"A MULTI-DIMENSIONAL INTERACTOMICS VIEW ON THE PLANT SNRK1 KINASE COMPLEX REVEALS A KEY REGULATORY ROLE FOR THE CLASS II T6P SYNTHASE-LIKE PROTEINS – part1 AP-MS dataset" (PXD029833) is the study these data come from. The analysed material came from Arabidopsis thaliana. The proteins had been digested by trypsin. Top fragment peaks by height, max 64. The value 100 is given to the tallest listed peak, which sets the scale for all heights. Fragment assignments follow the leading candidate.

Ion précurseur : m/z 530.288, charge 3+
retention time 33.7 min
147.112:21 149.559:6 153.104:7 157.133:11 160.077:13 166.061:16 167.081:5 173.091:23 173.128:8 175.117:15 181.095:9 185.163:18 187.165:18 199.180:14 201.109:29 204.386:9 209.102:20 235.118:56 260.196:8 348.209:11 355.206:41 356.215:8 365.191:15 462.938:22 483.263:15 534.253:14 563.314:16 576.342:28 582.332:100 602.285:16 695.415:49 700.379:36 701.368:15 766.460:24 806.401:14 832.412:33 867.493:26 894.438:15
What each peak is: y1 at 147.112 | y3 at 355.206 | y4 at 483.263 | y5 at 582.332 | y6 at 695.415 | y6 2+ at 348.209 | y7 at 766.460 | y8 at 867.493 | b3 2+ at 181.095 | b8 at 894.438 | internal VQH at 365.191 | internal PTYTA at 534.253
First choice: MTKPTYTAIVQHAK
Confidence: 0.99
Theoretical neutral mass: 1587.8443 Da
Backbone bonds with an ion: 8 of 13
Precursor neutral mass: 1587.842 Da
Termini: one end was not made by the enzyme